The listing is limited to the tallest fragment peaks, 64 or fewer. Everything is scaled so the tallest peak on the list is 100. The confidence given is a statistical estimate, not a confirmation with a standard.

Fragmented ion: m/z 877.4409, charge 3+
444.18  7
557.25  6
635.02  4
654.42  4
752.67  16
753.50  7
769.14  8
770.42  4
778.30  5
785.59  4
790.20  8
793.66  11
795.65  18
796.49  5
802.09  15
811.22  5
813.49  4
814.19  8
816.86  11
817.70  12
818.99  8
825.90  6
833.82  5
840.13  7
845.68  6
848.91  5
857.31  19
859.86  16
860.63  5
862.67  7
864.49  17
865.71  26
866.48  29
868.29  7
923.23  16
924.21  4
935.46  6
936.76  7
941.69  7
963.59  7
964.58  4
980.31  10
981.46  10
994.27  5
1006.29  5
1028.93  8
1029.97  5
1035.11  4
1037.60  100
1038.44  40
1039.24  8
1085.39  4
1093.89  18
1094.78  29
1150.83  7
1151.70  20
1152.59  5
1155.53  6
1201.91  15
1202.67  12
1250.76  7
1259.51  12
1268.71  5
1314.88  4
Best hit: IDTNLNN(deam)VIETHNSTVANAFGLSGK, 0.40; or IDTNLN(deam)NVIETHNSTVANAFGLSGK, 0.30; or IDTNLNNVIETHN(deam)STVANAFGLSGK, 0.20
Neutral mass: 2629.301 Da
Peak labels under the best match: y_20^2+ (1037.60), y_12 (1151.70), y_21^2+ (1093.89), y_9 (864.49), y_15^2+ (752.67), y_18^2+ (923.23), y_23^2+ (1201.91), y_24^2+ (1259.51), y_16^2+ (816.86), y_8 (793.66), b_9-NH3 (981.46), y_10 (963.59), b_4 (444.18), b_5 (557.25), y_12 iso1 (1152.59), y_10 iso1 (964.58)

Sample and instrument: Species listed for the study: Bathymodiolus thermophilus and Bathymodiolus azoricus. Conditions of this sample: material: gill tissue. Peptides were produced with trypsin as the protease. The fragment scans are low resolution (about ±0.5 m/z).